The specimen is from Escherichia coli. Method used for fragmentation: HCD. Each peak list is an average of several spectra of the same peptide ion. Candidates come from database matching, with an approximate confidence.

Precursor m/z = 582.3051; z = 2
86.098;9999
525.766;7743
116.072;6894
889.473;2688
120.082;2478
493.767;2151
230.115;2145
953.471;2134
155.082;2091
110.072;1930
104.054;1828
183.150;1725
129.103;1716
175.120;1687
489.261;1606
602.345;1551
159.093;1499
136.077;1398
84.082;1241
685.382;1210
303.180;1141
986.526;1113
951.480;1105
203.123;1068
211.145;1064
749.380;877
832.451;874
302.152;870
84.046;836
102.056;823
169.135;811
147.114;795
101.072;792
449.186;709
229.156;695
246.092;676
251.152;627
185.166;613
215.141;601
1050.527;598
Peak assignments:
175.120	y1 +R
303.180	y3 +GA
489.261	y4 +W
602.345	y5 +L
749.380	y6 +M(ox)
953.471	y8 +GF
1050.527	y9 +P
525.766	y9^2
211.145	b2 +IP
685.382	y6-CH4SO
832.451	y7-CH4SO
889.473	y8-CH4SO
986.526	y9-CH4SO
493.767	y9-CH4SO^2
183.150	a2
155.082	int PG
302.152	int PGF
449.186	int PGFM(ox)
86.098	imm. L/I
104.054	imm. M
120.082	imm. F
159.093	imm. W
Proposed sequence: IPGFM(ox)LWGAR (confident)
Molecular formula: C55H82N14O12S
Explained intensity: 66%
Source protein: Fe(3+) dicitrate transport protein FecA (fecA, P13036)
Protein positions: 711-720
Taxon: Escherichia coli